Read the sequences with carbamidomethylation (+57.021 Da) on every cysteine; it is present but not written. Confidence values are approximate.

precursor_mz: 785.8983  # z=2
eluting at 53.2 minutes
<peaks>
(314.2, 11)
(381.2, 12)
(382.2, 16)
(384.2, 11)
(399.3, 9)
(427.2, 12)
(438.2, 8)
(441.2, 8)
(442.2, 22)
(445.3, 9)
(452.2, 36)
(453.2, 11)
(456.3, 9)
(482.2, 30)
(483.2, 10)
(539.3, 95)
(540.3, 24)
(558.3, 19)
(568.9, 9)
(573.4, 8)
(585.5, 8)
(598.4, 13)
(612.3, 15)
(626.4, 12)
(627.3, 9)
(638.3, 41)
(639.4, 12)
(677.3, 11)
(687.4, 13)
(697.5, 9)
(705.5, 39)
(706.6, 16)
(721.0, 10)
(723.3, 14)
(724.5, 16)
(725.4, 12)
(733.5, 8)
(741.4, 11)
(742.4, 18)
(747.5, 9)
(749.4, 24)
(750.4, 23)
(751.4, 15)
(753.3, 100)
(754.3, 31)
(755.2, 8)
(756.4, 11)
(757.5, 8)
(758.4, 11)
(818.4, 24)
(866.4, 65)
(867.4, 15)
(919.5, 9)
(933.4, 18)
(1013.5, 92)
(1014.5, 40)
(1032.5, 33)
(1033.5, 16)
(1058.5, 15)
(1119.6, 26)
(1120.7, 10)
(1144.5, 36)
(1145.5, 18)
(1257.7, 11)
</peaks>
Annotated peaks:
452.2 → y3
539.3 → y4
638.3 → y5
753.3 → y6
866.4 → y7
1013.5 → y8
1144.5 → y9
1257.7 → y10
314.2 → b3
427.2 → b4
558.3 → b5
705.5 → b6
818.4 → b7
933.4 → b8
1032.5 → b9
1119.6 → b10
687.4 → b6-H2O
399.3 → a4
677.3 → a6
453.2 → y3 13C
639.4 → y5 13C
706.6 → b6 13C
754.3 → y6 13C
867.4 → y7 13C
1014.5 → y8 13C
1033.5 → b9 13C
1120.7 → b10 13C
1145.5 → y9 13C
Assignment: LAELMFLDVSYNR - near certain
Modified residues: none
Elemental formula: C71H111N17O21S
Theoretical neutral mass: 1569.7861 Da
Cleavages seen: 8 of 12
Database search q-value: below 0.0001
Protein: Amphoterin-induced protein 2 (AMIGO2, Q86SJ2)
Residues: 191-203
Protein's organism: Homo sapiens

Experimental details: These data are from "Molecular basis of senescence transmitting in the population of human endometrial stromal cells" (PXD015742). Species sampled: Homo sapiens. Recorded for this sample: strain: endometrial stromal cells from menstrual blood; material: conditioned medium (secretome); treatment: sublethal H2O2 oxidative stress (senescent); time: 7 days after oxidative stress; medium: serum-free DMEM/F12, 16 h conditioning. enzyme=trypsin. Data were collected on LTQ Orbitrap Velos. Fragment m/z values are accurate only to about 0.5.